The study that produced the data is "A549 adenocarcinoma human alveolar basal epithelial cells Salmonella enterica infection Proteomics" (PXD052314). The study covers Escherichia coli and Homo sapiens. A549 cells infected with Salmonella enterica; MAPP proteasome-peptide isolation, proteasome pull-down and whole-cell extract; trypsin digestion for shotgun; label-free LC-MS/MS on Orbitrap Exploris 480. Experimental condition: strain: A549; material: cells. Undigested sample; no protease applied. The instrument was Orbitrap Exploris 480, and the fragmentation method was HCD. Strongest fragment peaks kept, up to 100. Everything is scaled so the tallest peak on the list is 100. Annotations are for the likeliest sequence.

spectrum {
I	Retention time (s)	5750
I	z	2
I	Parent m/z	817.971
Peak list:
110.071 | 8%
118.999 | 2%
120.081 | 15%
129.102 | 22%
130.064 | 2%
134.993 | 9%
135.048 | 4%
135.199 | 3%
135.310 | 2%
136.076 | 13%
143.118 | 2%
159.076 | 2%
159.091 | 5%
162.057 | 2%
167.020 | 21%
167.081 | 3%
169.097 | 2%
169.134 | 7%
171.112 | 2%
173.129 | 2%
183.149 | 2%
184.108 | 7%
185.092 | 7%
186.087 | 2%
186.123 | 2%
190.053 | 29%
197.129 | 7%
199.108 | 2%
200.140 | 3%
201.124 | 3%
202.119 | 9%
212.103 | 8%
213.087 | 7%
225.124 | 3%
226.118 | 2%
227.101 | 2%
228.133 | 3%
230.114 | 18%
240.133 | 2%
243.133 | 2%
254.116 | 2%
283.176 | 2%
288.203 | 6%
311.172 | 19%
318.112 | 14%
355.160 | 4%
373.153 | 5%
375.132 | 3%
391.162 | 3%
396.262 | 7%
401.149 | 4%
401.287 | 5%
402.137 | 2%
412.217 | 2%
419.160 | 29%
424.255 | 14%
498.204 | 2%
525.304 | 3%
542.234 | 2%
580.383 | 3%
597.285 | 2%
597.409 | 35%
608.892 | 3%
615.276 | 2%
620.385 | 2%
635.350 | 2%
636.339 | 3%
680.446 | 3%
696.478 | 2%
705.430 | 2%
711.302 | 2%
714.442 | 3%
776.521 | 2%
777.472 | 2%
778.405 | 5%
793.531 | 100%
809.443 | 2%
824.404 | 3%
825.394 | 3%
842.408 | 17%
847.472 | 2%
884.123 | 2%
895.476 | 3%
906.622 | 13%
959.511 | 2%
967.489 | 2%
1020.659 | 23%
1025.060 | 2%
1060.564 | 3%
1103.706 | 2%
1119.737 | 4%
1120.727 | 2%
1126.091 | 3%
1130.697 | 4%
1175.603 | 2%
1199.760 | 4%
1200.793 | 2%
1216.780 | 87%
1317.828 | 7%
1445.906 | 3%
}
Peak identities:
mz,ion
288.203,y2
401.287,y3
597.409,y5
696.478,y6
793.531,y7
906.622,y8
1020.659,y9
1216.780,y11
608.892,y11^2
1317.828,y12
190.053,b1
318.112,b2
419.160,b3
615.276,b5
842.408,b7
580.383,y5-NH3
1199.760,y11-NH3
714.442,y13-H2O^2
254.116,b2-CH4SO
355.160,b3-CH4SO
401.149,b3-H2O
402.137,b3-NH3
498.204,b4-H2O
778.405,b7-CH4SO
824.404,b7-H2O
162.057,a1
391.162,a3
169.134,internal PV-CO
171.112,internal TP-CO
197.129,internal PV
199.108,internal TP
200.140,internal NI-CO
202.119,internal QT-CO
212.103,internal QT-H2O
228.133,internal NI
230.114,internal QT
311.172,internal PVN
412.217,internal TPVN
424.255,internal PVNI
Candidate: [+42.0106]-M[+15.9949]QTPVNIPVPVLRL, 99%
Modified residues: acetylation on the N-terminus and oxidation on M1 | Molecular formula: C74H127N19O20S | Theoretical neutral mass: 1633.9225 Da | Cleavages seen: 10 of 13 | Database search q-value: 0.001 | Taxon: Homo sapiens | Neutral mass: 1633.927 Da